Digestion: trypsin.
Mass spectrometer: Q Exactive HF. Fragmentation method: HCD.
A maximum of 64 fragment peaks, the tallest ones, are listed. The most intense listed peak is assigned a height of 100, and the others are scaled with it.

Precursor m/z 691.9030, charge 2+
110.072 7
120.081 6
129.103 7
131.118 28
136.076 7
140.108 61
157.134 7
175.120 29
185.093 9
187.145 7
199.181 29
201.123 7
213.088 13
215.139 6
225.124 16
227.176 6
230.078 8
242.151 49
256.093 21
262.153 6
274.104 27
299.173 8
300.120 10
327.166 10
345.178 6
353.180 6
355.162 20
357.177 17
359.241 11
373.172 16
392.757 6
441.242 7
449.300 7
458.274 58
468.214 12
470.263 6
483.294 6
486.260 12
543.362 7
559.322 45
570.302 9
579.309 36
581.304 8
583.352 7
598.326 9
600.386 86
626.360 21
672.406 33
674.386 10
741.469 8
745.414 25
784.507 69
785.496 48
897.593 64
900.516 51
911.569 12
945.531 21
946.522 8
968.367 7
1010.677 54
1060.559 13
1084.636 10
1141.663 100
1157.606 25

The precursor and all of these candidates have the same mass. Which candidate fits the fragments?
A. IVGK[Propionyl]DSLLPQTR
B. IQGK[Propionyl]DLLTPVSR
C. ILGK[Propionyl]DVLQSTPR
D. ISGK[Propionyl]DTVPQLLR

B, namely IQGK[Propionyl]DLLTPVSR.

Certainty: 90%
Labelled peaks: 1141.663 y(10), 458.274 y(4), 900.516 y(8), 242.151 b(2), 785.496 y(7), 559.322 y(5), 672.406 y(6), 175.120 y(1), 626.360 y(11)-H2O^2+, 357.177 internal GK[Propionyl]D, 225.124 b(2)-NH3, 1084.636 y(9), 598.326 b(5), 299.173 b(3), 441.242 y(4)-NH3, 262.153 y(2), 470.263 internal GK[Propionyl]DL, 483.294 b(4)